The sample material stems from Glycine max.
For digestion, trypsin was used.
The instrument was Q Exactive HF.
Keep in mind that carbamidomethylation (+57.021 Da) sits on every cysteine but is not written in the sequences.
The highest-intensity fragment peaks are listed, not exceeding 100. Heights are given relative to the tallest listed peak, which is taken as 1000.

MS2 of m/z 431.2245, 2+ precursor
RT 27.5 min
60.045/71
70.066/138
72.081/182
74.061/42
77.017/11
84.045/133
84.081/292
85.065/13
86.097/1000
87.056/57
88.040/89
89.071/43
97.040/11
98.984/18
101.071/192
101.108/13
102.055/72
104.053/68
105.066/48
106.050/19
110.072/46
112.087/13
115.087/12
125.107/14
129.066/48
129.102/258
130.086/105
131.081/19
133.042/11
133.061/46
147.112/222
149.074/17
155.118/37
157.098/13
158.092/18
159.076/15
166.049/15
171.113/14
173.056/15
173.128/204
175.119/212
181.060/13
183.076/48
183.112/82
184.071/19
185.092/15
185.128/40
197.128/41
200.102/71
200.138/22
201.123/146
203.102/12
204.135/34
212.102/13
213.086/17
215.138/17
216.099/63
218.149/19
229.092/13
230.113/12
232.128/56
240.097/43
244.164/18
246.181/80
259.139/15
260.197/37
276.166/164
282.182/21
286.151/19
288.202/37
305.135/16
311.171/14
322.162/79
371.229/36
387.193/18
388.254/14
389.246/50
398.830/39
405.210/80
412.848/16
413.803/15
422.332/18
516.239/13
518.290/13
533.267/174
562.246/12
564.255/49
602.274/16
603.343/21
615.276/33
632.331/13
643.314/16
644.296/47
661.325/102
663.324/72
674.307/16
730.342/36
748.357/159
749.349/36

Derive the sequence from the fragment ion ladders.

For precursor m/z 431.2245 and charge 2+: neutral mass 860.434 Da.

y series from the C-terminal end, starting value H2O + H+ (19.018):
y1 175.119: +156.101 = R
y2 276.166: +101.047 = T
y3 405.210: +129.044 = E
y4 533.267: +128.057 = Q
y5 661.325: +128.058 = Q
y6 748.357: +87.032 = S
Intact peptide (MH+) less the final y ion: 113.08 = L/I

The spectrum is assigned to LSQQETR, calculated mass 860.435 Da. The mass differences alone cannot distinguish L from I.

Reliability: 0.99
Peak labels: 175.119 y1; 276.166 y2; 405.210 y3; 533.267 y4; 661.325 y5; 748.357 y6; 201.123 b2; 158.092 y1-NH3; 259.139 y2-NH3; 387.193 y3-H2O; 516.239 y4-NH3; 643.314 y5-H2O; 644.296 y5-NH3; 322.162 y5-H2O^2+; 730.342 y6-H2O; 183.112 b2-H2O; 311.171 b3-H2O; 173.128 a2; 216.099 SQ internal; 60.045 immonium S; 74.061 immonium T; 84.045 immonium E-H2O; 86.097 immonium L/I; 101.071 immonium Q; 102.055 immonium E; 112.087 immonium R-NH3